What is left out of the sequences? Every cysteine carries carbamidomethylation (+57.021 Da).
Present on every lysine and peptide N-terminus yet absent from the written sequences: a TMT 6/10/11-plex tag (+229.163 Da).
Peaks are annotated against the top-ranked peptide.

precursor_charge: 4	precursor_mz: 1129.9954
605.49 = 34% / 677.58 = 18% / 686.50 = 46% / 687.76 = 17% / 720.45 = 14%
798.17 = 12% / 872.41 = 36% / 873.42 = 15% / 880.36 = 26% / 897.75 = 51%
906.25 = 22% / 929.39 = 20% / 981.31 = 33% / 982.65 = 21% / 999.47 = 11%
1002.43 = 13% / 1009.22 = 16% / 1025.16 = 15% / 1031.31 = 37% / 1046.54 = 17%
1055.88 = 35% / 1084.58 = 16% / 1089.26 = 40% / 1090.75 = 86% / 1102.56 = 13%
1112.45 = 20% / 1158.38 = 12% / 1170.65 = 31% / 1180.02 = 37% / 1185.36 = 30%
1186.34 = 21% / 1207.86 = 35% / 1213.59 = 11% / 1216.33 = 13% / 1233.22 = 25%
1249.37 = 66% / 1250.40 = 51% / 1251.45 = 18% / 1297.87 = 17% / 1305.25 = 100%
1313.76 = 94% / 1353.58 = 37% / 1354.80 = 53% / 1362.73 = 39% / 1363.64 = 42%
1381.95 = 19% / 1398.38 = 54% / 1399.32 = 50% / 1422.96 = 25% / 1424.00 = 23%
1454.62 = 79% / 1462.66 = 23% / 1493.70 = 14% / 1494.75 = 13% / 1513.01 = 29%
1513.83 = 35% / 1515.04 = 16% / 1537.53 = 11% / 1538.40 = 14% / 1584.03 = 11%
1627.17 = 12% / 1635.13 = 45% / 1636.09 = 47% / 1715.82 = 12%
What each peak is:
- y3, 605.49
- y4, 720.45
- y5, 880.36
- y6, 981.31
- y8, 1185.36
- y10, 1353.58
- y10++, 677.58
- y11, 1513.83
- y18++, 1233.22
- y20++, 1362.73
- y21++, 1398.38
- y23++, 1513.01
- y25++, 1635.13
- b5, 686.50
- b6, 872.41
- b7, 929.39
- b9, 1249.37
- b11, 1493.70
- b20++, 1297.87
- b22++, 1422.96
- b6 isotope, 873.42
- y8 isotope, 1186.34
- b9 isotope, 1250.40
- b11 isotope, 1494.75
Rank 1: LQSGAWGCCPFTQAVCCEDHIHCCPAGFTCDTQK (firm)
Mods: only the fixed ones | Error: +1.7 ppm | Matched intensity: 38% | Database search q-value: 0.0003 | Source protein: Progranulin (GRN, P28799) | Position in protein: 299-332 | Taxon: Homo sapiens | Neutral mass: 4515.952 Da | Order taken from the database: L1-A5, P10-F11, T12-Q13, V15-C16, C17-H20, I21-H22, P25-A26, G27-F28, T32-K34

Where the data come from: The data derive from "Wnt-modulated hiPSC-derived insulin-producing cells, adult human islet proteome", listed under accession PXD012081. The origin of the sample is Homo sapiens. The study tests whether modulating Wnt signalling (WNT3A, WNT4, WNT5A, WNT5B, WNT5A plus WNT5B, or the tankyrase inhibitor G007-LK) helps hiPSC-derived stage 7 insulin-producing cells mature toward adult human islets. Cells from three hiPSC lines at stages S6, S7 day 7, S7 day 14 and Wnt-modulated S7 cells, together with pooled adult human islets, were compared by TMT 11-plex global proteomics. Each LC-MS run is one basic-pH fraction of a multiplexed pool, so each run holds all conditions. Experimental condition: run type: fraction series; material: hiPSC-derived pancreatic endocrine cells and adult pancreatic islets (mixed in TMT pool); extract: basic pH reversed-phase peptide fraction. Cleaved with trypsin. Peptides were fragmented with CID and the spectra were recorded on Orbitrap Fusion. The fragment scans are low resolution (about ±0.5 m/z).